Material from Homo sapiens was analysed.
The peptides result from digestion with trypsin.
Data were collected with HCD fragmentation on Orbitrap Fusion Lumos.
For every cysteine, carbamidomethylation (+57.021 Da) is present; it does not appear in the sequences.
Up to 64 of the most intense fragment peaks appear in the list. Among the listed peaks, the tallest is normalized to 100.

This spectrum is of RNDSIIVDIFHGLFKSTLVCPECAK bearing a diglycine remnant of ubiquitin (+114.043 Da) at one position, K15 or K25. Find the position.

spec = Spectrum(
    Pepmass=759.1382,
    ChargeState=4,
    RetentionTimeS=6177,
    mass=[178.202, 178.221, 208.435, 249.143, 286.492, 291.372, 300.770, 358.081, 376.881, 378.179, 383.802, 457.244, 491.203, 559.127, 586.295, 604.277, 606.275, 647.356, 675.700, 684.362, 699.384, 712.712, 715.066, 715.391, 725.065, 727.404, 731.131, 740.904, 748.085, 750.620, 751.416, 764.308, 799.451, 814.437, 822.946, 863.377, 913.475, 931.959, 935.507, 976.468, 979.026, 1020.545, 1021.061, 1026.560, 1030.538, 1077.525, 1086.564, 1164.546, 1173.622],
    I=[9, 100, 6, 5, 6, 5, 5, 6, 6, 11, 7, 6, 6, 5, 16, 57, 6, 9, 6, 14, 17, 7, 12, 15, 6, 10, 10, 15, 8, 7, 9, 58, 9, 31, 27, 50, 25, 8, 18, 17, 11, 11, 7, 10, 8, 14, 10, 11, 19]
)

K15 accounts for y5+ at 604.277, y6+ at 764.308 and y7+ at 863.377, which K25 cannot do. With the modification at K15, the peptide reads RNDSIIVDIFHGLFK[GG]STLVCPECAK.

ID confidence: very high, 99%
Fragment matches: y3+ 378.18 | b8++ 457.24 | b5+ 586.30 | y5+ 604.28 | b12++ 684.36 | b6+ 699.38 | b13++ 740.90 | y6+ 764.31 | b14++ 814.44 | y7+ 863.38 | b8+ 913.48 | b15++ 935.51 | y8+ 976.47 | b16++ 979.03 | b17-H2O++ 1020.55 | b9+ 1026.56 | y9+ 1077.53 | y10+ 1164.55 | b10+ 1173.62